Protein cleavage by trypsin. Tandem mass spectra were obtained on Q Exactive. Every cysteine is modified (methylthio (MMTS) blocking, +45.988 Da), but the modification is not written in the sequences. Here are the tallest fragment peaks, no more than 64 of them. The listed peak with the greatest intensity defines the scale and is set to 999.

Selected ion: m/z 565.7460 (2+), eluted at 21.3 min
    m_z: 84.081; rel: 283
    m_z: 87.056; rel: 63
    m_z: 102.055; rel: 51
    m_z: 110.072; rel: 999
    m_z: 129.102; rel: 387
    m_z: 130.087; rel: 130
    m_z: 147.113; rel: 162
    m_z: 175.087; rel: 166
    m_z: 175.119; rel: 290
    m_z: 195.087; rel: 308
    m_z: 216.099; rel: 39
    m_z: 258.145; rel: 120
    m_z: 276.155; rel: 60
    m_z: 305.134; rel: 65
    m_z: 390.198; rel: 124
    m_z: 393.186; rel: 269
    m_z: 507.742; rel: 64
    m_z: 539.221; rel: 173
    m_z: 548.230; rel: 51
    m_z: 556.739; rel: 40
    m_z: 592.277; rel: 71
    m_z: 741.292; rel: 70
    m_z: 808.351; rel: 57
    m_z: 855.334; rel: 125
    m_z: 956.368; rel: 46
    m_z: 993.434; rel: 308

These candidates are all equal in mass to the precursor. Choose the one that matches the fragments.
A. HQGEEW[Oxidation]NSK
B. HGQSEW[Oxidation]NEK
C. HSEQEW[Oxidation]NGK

Select B (HGQSEW[Oxidation]NEK). b and y ions with a match: 3 for A, 10 for B and 2 for C.

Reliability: 0.90
Labelled peaks: 110.07 H immonium; 129.10 y1-18; 195.09 b2; 993.43 y8; 84.08 K-17 immonium; 539.22 b5; 147.11 y1; 130.09 y1-17; 855.33 b7; 390.20 y3; 258.15 y2-18; 592.28 y4; 741.29 b6; 305.13 b3-18; 87.06 N immonium; 276.16 y2; 808.35 y6; 102.06 E immonium; 556.74 parent-18^2; 216.10 int. QS